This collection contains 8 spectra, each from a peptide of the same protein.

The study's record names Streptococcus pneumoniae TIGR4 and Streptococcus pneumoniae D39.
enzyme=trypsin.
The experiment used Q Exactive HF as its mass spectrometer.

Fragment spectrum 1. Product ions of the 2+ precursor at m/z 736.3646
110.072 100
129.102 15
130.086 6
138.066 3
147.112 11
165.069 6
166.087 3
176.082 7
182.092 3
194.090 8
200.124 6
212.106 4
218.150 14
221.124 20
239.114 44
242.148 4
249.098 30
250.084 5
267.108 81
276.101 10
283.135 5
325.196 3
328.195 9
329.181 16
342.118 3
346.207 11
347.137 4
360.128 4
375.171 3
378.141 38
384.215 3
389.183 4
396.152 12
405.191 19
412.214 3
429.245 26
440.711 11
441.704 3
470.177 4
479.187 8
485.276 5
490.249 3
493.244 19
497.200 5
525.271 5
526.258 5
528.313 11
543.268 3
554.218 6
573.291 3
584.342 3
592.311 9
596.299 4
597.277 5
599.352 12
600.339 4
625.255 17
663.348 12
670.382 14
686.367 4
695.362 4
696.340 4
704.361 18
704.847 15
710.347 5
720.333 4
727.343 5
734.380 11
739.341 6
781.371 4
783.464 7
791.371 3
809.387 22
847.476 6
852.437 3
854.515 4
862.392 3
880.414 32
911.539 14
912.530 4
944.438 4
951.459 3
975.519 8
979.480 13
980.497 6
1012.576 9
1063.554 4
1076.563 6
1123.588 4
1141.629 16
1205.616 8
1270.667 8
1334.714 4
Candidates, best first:
  HEETGALAAVM[Oxidation]QAK, 99%
Assigned peaks: 110.072 imm. H; 129.102 y1-H2O+; 130.086 y1-NH3+; 147.112 y1+; 218.150 y2+; 239.114 a2+; 242.148 int(GAL); 249.098 b2-H2O+; 267.108 b2+; 276.101 int(M[Oxidation]Q); 328.195 y3-H2O+; 329.181 y3-NH3+; 346.207 y3+; 347.137 int(M[Oxidation]QA); 375.171 int(VM[Oxidation]Q); 378.141 b3-H2O+; 389.183 int(AAVM[Oxidation]); 396.152 b3+; 405.191 b8++; 429.245 y4-CH4SO+; 440.711 b9++; 479.187 b4-H2O+; 490.249 b10++; 493.244 y4+; 497.200 b4+; 528.313 y5-CH4SO+; 554.218 b5+; 592.311 y5+; 599.352 y6-CH4SO+; 625.255 b6+; 663.348 y6+; 670.382 y7-CH4SO+; 704.361 parent-CH4SO++; 720.333 b7-H2O+; 734.380 y7+; 791.371 b8-H2O+; 809.387 b8+; 847.476 y8+; 862.392 b9-H2O+; 880.414 b9+; 975.519 y10+; 979.480 b10+; 1012.576 y11-CH4SO+; 1076.563 y11+; 1205.616 y12+; 1270.667 y13-CH4SO+

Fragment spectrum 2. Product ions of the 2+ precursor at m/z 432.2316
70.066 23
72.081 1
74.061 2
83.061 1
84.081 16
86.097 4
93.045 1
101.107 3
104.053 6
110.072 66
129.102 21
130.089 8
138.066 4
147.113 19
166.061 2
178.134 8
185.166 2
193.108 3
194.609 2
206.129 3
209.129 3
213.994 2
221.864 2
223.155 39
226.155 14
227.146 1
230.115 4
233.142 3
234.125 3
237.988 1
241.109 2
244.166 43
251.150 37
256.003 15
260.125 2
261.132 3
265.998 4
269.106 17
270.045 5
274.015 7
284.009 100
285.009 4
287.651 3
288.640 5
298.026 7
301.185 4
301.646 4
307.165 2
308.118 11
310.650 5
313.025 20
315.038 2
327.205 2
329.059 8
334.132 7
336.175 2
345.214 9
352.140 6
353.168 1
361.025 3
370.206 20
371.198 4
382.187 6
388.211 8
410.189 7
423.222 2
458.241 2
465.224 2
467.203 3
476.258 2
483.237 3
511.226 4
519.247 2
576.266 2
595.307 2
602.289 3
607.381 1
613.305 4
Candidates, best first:
  HLHMTPK, 99%
Assigned peaks: 70.066 imm. P; 74.061 imm. T; 84.081 imm. K-NH3; 86.097 imm. L/I; 101.107 imm. K; 104.053 imm. M; 110.072 imm. H; 129.102 y1-H2O+; 147.113 y1+; 223.155 a2+; 226.155 y2-H2O+; 230.115 y4-NH3++; 233.142 b2-H2O+; 244.166 y2+; 251.150 b2+; 260.125 b4++; 269.106 int(HM); 301.646 b5-H2O++; 307.165 y5++; 310.650 b5++; 327.205 y3-H2O+; 345.214 y3+; 382.187 int(LHM); 388.211 b3+; 423.222 parent-H2O++; 458.241 y4-H2O+; 467.203 int(HMTP); 476.258 y4+; 483.237 int(LHMT); 519.247 b4+; 595.307 y5-H2O+; 602.289 b5-H2O+; 613.305 y5+

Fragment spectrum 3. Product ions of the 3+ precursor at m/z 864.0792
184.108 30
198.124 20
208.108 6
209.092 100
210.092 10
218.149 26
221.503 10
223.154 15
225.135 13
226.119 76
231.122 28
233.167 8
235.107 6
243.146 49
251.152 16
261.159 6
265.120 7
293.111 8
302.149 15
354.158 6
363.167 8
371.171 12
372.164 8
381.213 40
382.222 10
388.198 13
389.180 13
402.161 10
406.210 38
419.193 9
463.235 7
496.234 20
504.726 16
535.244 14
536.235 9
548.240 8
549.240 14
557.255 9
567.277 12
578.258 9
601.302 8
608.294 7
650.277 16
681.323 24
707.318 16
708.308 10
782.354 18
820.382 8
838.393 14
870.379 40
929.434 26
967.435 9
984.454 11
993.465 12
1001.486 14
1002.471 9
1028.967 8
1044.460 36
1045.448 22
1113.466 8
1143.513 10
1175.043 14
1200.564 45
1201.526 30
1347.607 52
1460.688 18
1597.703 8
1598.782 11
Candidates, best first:
  NKYEDTNKHLFGVDFTNADYAK, 99%
Assigned peaks: 218.149 y2+; 225.135 b2-H2O+; 226.119 b2-NH3+; 235.107 int(YA); 243.146 b2+; 261.159 int(LF); 265.120 int(YE-CO); 293.111 int(YE); 363.167 int(FTN); 381.213 y3+; 388.198 b3-H2O+; 389.180 b3-NH3+; 402.161 int(TNAD); 406.210 b3+; 419.193 int(FGVD); 496.234 y4+; 535.244 b4+; 536.235 int(KYED); 557.255 b9-NH3++; 567.277 y5+; 650.277 b5+; 681.323 y6+; 782.354 y7+; 929.434 y8+; 993.465 b8+; 1044.460 y9+; 1143.513 y10+; 1200.564 y11+; 1347.607 y12+; 1460.688 y13+

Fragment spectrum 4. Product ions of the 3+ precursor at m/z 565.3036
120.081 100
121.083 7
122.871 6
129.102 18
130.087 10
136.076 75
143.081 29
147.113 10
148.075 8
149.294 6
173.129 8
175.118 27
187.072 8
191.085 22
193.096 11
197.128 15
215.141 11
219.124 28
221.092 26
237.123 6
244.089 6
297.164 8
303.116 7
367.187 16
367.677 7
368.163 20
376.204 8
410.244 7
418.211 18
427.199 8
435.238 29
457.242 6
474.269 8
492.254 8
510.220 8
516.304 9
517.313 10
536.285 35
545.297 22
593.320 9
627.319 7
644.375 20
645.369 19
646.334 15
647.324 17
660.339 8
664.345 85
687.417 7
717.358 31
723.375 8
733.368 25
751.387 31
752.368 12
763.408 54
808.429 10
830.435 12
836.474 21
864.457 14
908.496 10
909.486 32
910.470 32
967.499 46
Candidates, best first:
  RHALDASILGDAGQAAK, 99%
Assigned peaks: 129.102 y1-H2O+; 130.087 y1-NH3+; 147.113 y1+; 297.164 b5++; 367.187 b7-H2O++; 367.677 b7-NH3++; 457.242 y5-NH3+; 474.269 y5+; 545.297 y6+; 593.320 b5+; 646.334 b6-H2O+; 647.324 b6-NH3+; 660.339 y7+; 664.345 b6+; 717.358 y8+; 733.368 b7-H2O+; 751.387 b7+; 830.435 y9+; 836.474 a8+; 864.457 b8+
Likely also present: YGFVQTPYR (2+), giving 175.118 y1+; 221.092 b2+; 368.163 b3+; 435.238 y3+; 536.285 y4+; 763.408 y6+; 967.499 y8+

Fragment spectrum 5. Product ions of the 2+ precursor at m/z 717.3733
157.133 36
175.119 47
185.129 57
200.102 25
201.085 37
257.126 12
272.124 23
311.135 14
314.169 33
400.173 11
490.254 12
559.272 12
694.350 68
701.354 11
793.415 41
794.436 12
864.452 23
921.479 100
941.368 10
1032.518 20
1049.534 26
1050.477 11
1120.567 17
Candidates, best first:
  IAEAQGAVGFTVDR, 99%
Assigned peaks: 157.133 a2+; 175.119 y1+; 185.129 b2+; 200.102 int(AQ); 201.085 int(AE); 257.126 int(AQG); 272.124 int(AEA); 314.169 b3+; 490.254 y4+; 694.350 y6+; 793.415 y7+; 864.452 y8+; 921.479 y9+; 1032.518 y10-NH3+; 1049.534 y10+; 1120.567 y11+

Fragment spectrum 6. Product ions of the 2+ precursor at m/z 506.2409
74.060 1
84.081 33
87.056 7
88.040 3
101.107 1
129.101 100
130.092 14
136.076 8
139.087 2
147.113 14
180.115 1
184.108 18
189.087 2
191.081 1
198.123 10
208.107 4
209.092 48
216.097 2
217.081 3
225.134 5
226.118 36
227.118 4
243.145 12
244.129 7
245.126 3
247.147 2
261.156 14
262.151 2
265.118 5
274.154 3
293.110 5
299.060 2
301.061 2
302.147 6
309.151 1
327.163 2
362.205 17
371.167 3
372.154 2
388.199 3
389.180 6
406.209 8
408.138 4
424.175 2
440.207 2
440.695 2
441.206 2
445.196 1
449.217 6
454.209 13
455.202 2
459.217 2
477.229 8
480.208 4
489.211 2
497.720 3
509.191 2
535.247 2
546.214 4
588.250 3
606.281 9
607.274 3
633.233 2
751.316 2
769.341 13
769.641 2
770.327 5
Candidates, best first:
  NKYEDTNK, 99%
Assigned peaks: 74.060 imm. T; 84.081 imm. K-NH3; 87.056 a1+; 88.040 imm. D; 101.107 imm. K; 129.101 y1-H2O+; 136.076 imm. Y; 147.113 y1+; 225.134 b2-H2O+; 226.118 b2-NH3+; 243.145 b2+; 244.129 y2-NH3+; 261.156 y2+; 362.205 y3+; 388.199 b3-H2O+; 389.180 b3-NH3+; 406.209 b3+; 408.138 int(YED); 424.175 b7-H2O++; 440.207 y7-H2O++; 449.217 y7++; 459.217 y4-H2O+; 477.229 y4+; 497.720 parent-NH3++; 509.191 int(YEDT); 535.247 b4+; 606.281 y5+; 751.316 b6+; 769.341 y6+

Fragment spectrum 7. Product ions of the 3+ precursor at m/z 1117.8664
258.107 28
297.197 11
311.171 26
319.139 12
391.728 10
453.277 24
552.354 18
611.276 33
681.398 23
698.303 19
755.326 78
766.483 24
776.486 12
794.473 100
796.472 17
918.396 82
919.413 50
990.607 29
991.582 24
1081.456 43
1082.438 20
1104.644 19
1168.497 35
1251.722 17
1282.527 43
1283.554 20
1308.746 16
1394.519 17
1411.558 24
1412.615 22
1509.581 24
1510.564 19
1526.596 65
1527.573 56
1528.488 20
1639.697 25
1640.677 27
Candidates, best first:
  KGPAVVEIPVNFGFQEIDENSYYGSGSYER, 99%
Assigned peaks: 258.107 int(QE); 311.171 int(PVN); 319.139 int(NFG); 453.277 b5+; 552.354 b6+; 611.276 y5+; 681.398 b7+; 698.303 y6+; 755.326 y7+; 766.483 a8+; 794.473 b8+; 918.396 y8+; 990.607 b10+; 1081.456 y9+; 1104.644 b11+; 1168.497 y10+; 1251.722 b12+; 1282.527 y11+; 1308.746 b13+; 1411.558 y12+; 1509.581 y13-NH3+; 1526.596 y13+; 1639.697 y14+

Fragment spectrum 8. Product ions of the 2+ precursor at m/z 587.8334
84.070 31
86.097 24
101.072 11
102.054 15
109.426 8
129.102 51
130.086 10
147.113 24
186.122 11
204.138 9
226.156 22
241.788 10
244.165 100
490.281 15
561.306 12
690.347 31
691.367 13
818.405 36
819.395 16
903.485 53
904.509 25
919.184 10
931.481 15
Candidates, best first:
  RVAYAEQLPK, 99%
Assigned peaks: 86.097 imm. L/I; 101.072 imm. Q; 102.054 imm. E; 129.102 y1-H2O+; 130.086 y1-NH3+; 147.113 y1+; 244.165 y2+; 490.281 b4+; 561.306 b5+; 690.347 b6+; 818.405 b7+; 931.481 b8+

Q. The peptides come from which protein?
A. Pyruvate oxidase (spxB, Q54970, Streptococcus pneumoniae).

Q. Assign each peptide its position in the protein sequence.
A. HEETGALAAVMQAK (52-65), RVAYAEQLPK (133-142), KGPAVVEIPVNFGFQEIDENSYYGSGSYER (155-184), RHALDASILGDAGQAAK (309-325), HLHMTPK (398-404), NKYEDTNK (476-483), NKYEDTNKHLFGVDFTNADYAK (476-497), IAEAQGAVGFTVDR (498-511).

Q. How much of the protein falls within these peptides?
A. 19% of the sequence (114 out of 591 residues).